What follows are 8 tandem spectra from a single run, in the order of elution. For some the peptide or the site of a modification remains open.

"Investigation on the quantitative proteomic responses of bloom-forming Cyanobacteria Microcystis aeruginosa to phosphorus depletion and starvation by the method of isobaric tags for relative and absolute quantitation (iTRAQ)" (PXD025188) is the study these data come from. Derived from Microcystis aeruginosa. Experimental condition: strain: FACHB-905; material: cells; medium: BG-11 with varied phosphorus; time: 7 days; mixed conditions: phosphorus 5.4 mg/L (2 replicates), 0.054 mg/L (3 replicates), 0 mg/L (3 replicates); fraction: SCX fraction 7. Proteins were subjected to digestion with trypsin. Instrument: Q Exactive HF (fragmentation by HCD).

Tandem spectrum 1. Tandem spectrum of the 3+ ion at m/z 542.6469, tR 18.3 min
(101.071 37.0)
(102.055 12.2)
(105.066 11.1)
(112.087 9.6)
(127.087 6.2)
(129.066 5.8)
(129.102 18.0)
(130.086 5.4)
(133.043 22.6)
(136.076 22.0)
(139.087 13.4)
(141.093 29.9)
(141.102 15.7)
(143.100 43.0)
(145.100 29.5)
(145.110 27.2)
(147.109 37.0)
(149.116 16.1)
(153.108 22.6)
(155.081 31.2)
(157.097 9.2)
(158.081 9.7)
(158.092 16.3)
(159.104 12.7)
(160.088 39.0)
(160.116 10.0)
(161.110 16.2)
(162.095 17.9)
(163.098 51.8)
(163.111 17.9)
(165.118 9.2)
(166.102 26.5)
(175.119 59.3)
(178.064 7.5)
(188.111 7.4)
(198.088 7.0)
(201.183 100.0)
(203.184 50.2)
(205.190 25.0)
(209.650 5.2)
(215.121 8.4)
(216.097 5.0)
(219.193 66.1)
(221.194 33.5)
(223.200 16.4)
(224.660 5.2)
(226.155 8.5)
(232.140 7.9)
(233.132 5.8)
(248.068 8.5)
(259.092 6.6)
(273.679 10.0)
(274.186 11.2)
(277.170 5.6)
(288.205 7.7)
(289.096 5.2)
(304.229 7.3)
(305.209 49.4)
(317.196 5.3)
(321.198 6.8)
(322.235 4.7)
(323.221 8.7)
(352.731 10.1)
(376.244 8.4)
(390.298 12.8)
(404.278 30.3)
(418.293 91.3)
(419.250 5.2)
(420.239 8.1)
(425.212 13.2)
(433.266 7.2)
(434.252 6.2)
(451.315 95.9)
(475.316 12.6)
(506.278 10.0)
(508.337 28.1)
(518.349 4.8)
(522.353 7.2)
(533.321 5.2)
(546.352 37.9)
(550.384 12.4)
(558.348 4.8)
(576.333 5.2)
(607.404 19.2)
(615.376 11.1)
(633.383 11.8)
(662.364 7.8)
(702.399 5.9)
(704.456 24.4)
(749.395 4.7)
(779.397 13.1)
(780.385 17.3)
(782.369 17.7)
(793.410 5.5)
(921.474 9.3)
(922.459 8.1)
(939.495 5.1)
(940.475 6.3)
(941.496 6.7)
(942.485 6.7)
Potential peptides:
- [iTRAQ8plex]-LQSC[Carbamidomethyl]QPGVK[iTRAQ8plex] selected as M+1 [high]
Bonds covered: 8 of 8 | Precursor neutral mass: 1624.919 Da (M+1 peak)
What each peak is:
451.315  y1
550.384  y2
607.404  y3
704.456  y4
352.731  y4 2+
418.293  b1
546.352  b2
633.383  b3
793.410  b4
921.474  b5
615.376  b3-H2O
390.298  a1
101.071  imm. Q
133.043  imm. C(cam)
305.209  tag ion

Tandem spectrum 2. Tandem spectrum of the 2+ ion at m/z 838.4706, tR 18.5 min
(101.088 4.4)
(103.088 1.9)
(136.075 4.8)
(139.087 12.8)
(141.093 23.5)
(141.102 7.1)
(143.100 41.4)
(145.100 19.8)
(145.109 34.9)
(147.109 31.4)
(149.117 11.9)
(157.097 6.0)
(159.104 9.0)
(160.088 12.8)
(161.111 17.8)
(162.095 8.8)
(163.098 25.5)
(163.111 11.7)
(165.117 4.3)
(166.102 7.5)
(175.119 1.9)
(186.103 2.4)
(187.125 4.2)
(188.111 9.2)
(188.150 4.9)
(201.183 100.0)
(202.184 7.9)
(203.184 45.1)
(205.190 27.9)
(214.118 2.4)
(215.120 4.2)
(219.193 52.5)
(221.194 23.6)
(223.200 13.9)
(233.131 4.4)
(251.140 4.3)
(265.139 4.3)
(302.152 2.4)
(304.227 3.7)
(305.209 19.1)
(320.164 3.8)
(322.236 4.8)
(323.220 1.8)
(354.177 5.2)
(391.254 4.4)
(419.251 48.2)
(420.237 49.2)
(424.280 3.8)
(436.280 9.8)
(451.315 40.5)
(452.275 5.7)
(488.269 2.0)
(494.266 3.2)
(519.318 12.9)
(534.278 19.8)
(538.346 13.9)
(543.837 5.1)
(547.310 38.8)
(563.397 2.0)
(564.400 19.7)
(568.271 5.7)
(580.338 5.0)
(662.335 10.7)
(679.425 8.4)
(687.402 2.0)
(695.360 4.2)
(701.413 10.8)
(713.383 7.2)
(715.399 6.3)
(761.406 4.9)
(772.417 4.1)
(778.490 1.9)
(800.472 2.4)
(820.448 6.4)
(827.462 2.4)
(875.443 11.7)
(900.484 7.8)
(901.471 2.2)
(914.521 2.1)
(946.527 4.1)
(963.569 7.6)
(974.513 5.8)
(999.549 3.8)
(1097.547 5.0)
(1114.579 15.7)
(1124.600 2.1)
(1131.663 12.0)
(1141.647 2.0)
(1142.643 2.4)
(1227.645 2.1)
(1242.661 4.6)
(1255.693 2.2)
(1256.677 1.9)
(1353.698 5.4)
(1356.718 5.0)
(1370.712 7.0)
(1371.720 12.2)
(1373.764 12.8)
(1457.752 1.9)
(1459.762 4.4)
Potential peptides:
- [iTRAQ8plex]-NN[Deamidated]QVNVYSK[iTRAQ8plex] selected as M+1 [medium]
- [iTRAQ8plex]-N[Deamidated]NQVNVYSK[iTRAQ8plex] selected as M+1 [very low]
Precursor neutral mass: 1674.927 Da (M+1 peak)
What each peak is under the best match:
451.315  y1
538.346  y2
701.413  y3
800.472  y4
914.521  y5
1141.647  y7
1256.677  y8
419.251  b1
534.278  b2
662.335  b3
761.406  b4
875.443  b5
974.513  b6
1124.600  y7-NH3
391.254  a1
136.075  imm. Y
305.209  tag ion
1142.643  y7 isotope

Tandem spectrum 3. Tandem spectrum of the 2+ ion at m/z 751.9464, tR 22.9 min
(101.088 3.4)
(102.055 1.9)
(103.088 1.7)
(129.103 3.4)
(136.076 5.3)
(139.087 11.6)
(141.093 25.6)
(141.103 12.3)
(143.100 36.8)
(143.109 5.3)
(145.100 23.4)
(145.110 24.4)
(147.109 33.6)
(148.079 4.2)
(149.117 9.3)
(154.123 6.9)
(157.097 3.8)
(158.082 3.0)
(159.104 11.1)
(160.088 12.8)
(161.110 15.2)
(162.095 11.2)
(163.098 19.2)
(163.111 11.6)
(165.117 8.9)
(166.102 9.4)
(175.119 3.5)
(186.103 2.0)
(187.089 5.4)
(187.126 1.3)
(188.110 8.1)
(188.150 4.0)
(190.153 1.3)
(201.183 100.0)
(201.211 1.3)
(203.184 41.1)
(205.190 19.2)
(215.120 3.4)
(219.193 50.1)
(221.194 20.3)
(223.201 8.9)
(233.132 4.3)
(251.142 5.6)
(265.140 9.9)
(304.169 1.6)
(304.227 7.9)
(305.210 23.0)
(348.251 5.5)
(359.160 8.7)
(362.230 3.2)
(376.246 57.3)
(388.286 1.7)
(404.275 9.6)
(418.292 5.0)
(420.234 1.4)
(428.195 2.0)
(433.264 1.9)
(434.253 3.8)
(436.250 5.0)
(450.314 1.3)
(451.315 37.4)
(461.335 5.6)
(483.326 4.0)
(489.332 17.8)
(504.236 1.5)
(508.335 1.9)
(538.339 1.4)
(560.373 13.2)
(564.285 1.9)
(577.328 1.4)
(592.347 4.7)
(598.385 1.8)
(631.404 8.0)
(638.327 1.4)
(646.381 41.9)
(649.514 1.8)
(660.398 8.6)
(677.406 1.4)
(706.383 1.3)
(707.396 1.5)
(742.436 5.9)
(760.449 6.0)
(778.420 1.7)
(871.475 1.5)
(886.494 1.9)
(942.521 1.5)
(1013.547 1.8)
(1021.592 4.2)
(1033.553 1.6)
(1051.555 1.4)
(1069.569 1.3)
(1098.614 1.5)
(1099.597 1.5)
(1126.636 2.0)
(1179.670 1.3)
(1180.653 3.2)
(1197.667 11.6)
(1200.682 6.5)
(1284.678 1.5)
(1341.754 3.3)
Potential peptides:
- [iTRAQ8plex]-AIAAEGSFK[iTRAQ8plex] selected as M+1 [high]
Bonds covered: 7 of 8 | Precursor neutral mass: 1501.878 Da (M+1 peak)
What each peak is:
451.315  y1
598.385  y2
742.436  y4
871.475  y5
436.250  y5 2+
942.521  y6
1013.547  y7
1126.636  y8
376.246  b1
489.332  b2
560.373  b3
631.404  b4
760.449  b5
1051.555  b8
886.494  b7-H2O
1033.553  b8-H2O
348.251  a1
461.335  a2
102.055  imm. E
305.210  tag ion

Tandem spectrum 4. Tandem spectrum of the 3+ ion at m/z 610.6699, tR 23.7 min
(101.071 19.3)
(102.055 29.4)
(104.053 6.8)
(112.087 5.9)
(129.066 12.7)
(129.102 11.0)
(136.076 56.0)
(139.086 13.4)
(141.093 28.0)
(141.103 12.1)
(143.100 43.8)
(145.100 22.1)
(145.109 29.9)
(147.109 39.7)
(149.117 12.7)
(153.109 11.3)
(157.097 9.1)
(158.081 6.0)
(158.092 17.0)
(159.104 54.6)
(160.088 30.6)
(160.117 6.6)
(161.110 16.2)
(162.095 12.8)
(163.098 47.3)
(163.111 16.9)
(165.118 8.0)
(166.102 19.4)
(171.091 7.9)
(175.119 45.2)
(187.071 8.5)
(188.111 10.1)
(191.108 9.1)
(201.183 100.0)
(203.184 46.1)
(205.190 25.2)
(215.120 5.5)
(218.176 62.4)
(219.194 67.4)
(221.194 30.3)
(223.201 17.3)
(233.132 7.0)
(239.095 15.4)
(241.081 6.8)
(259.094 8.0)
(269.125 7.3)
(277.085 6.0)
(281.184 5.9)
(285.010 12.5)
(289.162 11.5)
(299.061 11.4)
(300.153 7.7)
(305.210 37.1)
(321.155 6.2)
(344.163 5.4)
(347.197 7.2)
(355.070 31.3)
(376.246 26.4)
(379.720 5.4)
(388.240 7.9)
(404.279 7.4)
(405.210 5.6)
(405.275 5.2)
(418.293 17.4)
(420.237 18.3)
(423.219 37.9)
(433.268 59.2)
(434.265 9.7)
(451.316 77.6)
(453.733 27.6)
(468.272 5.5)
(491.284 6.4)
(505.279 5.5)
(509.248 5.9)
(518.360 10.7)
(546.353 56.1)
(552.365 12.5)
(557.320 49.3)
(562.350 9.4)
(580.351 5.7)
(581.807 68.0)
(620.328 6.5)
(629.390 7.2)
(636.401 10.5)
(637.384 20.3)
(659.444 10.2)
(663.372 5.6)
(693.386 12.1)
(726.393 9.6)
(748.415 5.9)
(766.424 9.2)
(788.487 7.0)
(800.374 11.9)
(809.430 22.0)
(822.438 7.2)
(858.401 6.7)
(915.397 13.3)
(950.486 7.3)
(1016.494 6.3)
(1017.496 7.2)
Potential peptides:
- [iTRAQ8plex]-AGLM[Oxidation]EQLEGEK[iTRAQ8plex] selected as M+1 [high]
Bonds covered: 10 of 10 | Precursor neutral mass: 1828.988 Da (M+1 peak)
What each peak is:
451.316  y1
580.351  y2
637.384  y3
766.424  y4
376.246  b1
433.268  b2
546.353  b3
693.386  b4
822.438  b5
950.486  b6
562.350  y2-H2O
748.415  y4-H2O
629.390  b4-CH4SO
405.275  a2
518.360  a3
101.071  imm. Q
102.055  imm. E
104.053  imm. M
305.210  tag ion

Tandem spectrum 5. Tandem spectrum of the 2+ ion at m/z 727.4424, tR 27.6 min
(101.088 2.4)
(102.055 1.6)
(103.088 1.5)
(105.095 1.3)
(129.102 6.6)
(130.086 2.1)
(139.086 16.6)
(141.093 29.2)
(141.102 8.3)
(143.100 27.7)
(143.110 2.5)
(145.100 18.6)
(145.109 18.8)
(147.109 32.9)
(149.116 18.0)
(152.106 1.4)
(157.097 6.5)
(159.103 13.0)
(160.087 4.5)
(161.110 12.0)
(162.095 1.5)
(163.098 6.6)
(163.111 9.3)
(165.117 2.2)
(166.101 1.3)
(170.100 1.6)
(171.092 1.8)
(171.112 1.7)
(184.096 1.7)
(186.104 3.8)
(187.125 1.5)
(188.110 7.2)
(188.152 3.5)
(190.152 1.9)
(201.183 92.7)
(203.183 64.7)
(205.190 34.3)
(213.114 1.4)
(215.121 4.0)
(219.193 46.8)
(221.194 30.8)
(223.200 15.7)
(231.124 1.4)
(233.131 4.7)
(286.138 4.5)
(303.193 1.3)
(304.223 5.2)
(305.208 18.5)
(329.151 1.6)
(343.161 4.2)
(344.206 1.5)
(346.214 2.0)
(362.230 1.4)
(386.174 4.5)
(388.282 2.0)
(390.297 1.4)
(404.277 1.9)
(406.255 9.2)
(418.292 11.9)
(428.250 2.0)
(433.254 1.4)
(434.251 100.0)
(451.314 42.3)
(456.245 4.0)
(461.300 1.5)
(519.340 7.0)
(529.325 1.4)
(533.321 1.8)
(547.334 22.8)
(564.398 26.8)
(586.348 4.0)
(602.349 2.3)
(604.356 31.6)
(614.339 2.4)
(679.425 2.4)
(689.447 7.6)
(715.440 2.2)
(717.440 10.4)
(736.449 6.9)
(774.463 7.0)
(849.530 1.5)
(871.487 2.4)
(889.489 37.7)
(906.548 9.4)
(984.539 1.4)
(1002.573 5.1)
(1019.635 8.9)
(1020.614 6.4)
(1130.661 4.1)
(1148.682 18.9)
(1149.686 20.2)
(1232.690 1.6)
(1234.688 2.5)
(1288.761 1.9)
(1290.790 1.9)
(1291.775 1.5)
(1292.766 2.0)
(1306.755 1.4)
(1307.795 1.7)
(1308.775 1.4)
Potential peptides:
- [iTRAQ8plex]-ELGLGDIK[iTRAQ8plex] selected as M+1 [high]
Bonds covered: 7 of 7 | Precursor neutral mass: 1452.870 Da (M+1 peak)
What each peak is:
451.314  y1
564.398  y2
679.425  y3
736.449  y4
849.530  y5
906.548  y6
1019.635  y7
434.251  b1
547.334  b2
604.356  b3
717.440  b4
774.463  b5
889.489  b6
1002.573  b7
529.325  b2-H2O
586.348  b3-H2O
871.487  b6-H2O
406.255  a1
519.340  a2
689.447  a4
286.138  internal-LGD
343.161  internal-GLGD
102.055  imm. E
305.208  tag ion

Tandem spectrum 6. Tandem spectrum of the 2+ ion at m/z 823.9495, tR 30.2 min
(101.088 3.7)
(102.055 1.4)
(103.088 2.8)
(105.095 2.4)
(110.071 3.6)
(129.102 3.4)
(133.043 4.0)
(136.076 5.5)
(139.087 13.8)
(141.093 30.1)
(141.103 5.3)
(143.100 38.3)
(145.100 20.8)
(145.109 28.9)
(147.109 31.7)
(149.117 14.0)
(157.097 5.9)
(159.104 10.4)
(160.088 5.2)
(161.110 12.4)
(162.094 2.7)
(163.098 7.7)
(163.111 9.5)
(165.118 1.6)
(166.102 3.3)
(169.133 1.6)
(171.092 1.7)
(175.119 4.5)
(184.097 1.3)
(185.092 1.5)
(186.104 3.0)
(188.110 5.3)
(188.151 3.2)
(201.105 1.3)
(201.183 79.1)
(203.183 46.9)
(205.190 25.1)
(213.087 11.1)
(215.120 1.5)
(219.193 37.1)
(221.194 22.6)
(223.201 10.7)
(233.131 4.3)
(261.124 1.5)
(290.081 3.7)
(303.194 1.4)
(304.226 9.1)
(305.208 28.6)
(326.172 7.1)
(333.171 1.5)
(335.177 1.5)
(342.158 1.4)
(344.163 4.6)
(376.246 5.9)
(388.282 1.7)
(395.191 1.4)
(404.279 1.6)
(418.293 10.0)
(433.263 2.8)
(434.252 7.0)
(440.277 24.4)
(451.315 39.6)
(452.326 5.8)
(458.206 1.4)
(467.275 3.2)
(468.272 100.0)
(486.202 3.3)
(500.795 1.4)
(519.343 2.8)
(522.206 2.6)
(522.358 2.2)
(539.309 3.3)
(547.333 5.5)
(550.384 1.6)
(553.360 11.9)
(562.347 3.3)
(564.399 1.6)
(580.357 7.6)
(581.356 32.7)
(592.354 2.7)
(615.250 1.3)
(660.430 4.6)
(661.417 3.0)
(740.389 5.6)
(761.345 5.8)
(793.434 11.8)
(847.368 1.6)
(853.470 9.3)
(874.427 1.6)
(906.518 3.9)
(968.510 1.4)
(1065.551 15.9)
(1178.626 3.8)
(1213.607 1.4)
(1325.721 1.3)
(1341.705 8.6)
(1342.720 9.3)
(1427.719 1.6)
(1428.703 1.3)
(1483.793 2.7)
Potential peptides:
- [iTRAQ8plex]-YLPDLC[Carbamidomethyl]EK[iTRAQ8plex] selected as M+1 [high]
Bonds covered: 6 of 7 | Precursor neutral mass: 1645.884 Da (M+1 peak)
What each peak is:
451.315  y1
580.357  y2
740.389  y3
853.470  y4
1065.551  y6
1178.626  y7
468.272  b1
581.356  b2
793.434  b4
906.518  b5
562.347  y2-H2O
440.277  a1
553.360  a2
326.172  internal-LPD
486.202  internal-PDLC[Carbamidomethyl]
102.055  imm. E
133.043  imm. C(cam)
136.076  imm. Y
305.208  tag ion

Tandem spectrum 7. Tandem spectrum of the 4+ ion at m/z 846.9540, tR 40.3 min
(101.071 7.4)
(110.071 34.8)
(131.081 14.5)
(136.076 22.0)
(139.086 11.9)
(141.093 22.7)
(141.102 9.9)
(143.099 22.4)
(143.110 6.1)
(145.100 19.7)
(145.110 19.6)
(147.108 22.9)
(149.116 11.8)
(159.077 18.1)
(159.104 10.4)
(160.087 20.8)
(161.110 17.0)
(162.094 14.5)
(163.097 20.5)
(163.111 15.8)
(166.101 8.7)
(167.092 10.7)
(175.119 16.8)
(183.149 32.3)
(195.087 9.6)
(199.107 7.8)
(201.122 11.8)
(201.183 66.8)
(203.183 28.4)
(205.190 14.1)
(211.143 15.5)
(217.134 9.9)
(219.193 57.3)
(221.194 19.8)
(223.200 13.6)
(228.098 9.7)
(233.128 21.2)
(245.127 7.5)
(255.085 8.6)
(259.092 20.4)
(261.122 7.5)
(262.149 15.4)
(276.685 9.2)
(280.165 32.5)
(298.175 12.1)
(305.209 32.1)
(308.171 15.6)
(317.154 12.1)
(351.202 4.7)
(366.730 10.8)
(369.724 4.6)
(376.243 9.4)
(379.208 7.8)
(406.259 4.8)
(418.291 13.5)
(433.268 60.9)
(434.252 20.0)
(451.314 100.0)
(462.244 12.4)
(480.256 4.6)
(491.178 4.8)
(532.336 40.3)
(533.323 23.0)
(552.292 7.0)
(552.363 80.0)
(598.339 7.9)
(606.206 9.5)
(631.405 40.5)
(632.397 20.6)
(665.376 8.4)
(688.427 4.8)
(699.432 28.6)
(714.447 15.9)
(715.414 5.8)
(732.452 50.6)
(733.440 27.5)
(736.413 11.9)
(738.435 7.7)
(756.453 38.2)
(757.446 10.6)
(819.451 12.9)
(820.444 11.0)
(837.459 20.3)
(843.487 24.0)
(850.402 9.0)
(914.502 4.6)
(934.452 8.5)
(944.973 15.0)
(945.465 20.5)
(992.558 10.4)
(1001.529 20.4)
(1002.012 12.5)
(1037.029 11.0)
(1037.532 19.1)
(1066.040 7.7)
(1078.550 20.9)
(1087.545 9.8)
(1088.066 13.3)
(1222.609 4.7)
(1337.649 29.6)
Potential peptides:
- [iTRAQ8plex]-QVVTPYN[Deamidated]DDPFIGHLATPISASGFTK[iTRAQ8plex] [fairly high]
Error: +0.2 ppm | Bonds covered: 15 of 25 | Precursor neutral mass: 3383.787 Da
What each peak is:
451.314  y1
552.363  y2
276.685  y2 2+
699.432  y3
756.453  y4
843.487  y5
433.268  b1
532.336  b2
631.405  b3
732.452  b4
992.558  b6
1222.609  b8
1337.649  b9
944.973  b14 2+
1037.029  b16 2+
1087.545  b17 2+
738.435  y4-H2O
369.724  y4-H2O 2+
837.459  y14-NH3 2+
714.447  b4-H2O
715.414  b4-NH3
1078.550  b17-H2O 2+
280.165  internal-VTP-H2O
298.175  internal-VTP
308.171  internal-IGH
379.208  internal-GHLA
491.178  internal-PYN[Deamidated]D
552.292  internal-PFIGH
665.376  internal-PFIGHL
101.071  imm. Q
110.071  imm. H
136.076  imm. Y
305.209  tag ion
1037.532  b16 2+ isotope

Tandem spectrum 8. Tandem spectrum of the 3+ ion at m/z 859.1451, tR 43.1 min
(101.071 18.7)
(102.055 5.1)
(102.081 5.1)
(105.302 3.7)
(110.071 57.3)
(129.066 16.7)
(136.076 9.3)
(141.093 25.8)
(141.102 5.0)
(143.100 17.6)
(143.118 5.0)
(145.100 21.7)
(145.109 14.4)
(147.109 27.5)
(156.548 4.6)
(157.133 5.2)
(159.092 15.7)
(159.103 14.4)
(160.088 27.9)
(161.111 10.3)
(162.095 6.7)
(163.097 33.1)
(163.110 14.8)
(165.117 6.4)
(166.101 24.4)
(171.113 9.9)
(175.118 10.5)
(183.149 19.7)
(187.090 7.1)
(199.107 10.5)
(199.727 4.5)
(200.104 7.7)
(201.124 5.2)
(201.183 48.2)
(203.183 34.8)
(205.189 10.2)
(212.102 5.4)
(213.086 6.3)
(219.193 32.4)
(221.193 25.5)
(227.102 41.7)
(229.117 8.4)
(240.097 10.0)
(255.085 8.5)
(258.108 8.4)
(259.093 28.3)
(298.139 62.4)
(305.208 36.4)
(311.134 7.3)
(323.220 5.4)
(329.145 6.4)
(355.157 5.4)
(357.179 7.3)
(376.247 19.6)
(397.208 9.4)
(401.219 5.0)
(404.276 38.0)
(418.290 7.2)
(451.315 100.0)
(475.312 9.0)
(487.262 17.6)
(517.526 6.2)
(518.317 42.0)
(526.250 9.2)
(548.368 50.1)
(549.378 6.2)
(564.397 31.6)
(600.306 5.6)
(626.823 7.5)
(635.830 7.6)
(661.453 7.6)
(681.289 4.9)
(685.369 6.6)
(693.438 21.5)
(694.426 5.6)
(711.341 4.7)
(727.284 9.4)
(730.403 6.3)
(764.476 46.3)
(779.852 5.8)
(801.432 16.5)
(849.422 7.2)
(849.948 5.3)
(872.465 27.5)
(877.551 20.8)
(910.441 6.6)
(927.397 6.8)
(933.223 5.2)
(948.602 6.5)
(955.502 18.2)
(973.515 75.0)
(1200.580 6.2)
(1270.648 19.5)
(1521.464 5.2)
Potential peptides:
- [iTRAQ8plex]-VNPDAATPEAVEQAIAELK[iTRAQ8plex] selected as M+1 [high]
Bonds covered: 13 of 18 | Precursor neutral mass: 2574.413 Da (M+1 peak)
What each peak is:
451.315  y1
564.397  y2
693.438  y3
764.476  y4
877.551  y5
948.602  y6
404.276  b1
518.317  b2
730.403  b4
801.432  b5
872.465  b6
973.515  b7
1270.648  b10
955.502  b7-H2O
258.108  internal-DAA
298.139  internal-PEA
311.134  internal-EQA-H2O
329.145  internal-EQA
355.157  internal-PDAA
397.208  internal-PEAV
526.250  internal-PEAVE
101.071  imm. Q
102.055  imm. E
305.208  tag ion